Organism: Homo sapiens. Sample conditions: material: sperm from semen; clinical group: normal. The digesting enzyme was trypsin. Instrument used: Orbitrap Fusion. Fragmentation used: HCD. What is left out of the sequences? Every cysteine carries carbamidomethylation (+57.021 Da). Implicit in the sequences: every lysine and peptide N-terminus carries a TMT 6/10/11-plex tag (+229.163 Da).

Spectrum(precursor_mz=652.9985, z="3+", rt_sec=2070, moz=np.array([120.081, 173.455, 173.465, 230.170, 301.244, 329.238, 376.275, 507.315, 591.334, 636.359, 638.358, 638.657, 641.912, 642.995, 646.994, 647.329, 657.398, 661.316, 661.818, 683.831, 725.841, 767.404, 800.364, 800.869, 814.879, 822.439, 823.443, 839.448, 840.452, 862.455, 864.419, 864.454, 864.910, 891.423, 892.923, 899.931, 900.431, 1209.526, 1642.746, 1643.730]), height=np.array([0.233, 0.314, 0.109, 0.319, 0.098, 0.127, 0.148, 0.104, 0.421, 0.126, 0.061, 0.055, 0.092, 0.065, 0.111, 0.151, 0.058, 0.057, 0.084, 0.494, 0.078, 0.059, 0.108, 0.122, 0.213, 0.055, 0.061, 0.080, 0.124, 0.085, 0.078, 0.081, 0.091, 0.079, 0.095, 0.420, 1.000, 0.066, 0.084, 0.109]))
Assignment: VFDFTFSPEEMK and a sodium ion in place of a proton (+21.982 Da), position not fixed by the fragments (prob. 0.90)
Protein match: Aldo-keto reductase family 1 member A1 (AKR1A1, P14550) | Residues: 276-287
Explained peaks: 120.081: imm F, 230.170: tag ion, 301.244: a1, 329.238: b1, 376.275: y1, 507.315: y2, 591.334: b3, 636.359: y3, 646.994: precursor-H2O+++, 647.329: precursor-NH3+++, 683.831: y9++, 814.879: y11++, 839.448: b5